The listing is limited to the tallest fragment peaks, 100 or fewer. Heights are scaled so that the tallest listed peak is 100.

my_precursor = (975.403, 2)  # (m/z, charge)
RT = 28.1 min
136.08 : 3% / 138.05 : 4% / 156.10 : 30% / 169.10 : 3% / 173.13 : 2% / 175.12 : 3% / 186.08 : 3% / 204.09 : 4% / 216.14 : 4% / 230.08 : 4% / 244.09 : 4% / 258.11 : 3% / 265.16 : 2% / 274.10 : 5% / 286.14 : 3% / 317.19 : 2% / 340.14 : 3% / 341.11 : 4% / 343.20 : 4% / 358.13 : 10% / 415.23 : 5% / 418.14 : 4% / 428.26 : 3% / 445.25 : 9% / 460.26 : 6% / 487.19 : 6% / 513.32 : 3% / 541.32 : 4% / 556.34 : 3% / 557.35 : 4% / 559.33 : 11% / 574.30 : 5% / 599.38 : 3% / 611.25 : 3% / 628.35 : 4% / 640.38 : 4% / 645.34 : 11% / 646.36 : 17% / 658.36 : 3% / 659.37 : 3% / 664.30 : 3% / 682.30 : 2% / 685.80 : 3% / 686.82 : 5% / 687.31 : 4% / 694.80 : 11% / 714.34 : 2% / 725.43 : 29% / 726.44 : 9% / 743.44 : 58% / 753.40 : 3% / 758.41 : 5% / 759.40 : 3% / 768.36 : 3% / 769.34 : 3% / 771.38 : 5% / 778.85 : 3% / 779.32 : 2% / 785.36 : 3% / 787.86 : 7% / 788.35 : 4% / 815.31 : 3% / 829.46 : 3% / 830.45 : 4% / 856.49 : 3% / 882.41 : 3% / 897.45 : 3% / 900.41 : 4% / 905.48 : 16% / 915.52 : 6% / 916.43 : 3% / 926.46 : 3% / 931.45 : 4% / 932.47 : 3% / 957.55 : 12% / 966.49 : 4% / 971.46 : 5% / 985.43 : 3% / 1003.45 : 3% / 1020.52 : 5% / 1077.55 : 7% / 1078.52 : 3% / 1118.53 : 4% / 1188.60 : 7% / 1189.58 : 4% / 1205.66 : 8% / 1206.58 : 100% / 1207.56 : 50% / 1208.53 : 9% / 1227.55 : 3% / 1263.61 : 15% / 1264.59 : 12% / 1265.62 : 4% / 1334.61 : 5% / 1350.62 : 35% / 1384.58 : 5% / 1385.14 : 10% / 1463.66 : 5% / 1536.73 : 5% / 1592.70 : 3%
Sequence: NDQEEESFAEGHSEASLA
Estimated probability: 0.90
Modified residues: none
Calculated monoisotopic mass: 1948.7923 Da
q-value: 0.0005
Source protein: Caveolae-associated protein 2 (CAVIN2, O95810)
Protein positions: 326-343
Taxon: Homo sapiens
Observed mass: 1948.791 Da
Order taken from the database: N1-D2, E6-S7, H12-A18
Interpreted peaks:
ion	m/z
b2	230.08
b3-H2O	340.14
b3-NH3	341.11
y4-H2O	343.20
b3	358.13
b4	487.19
y7	714.34
y8	771.38
y15-H2O²⁺	787.86
y9-H2O	882.41
y9	900.41
y10	971.46
y11	1118.53
y13	1334.61
y14	1463.66
y15	1592.70

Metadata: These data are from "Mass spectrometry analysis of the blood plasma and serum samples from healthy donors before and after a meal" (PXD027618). The sample material stems from Homo sapiens. Experimental condition: material: blood serum; clinical group: healthy; extract: endogenous peptides (below 10 kDa ultrafiltrate, C18 desalted). No digest: the peptides were measured without adding a protease. Tandem mass spectra were obtained on Q Exactive HF.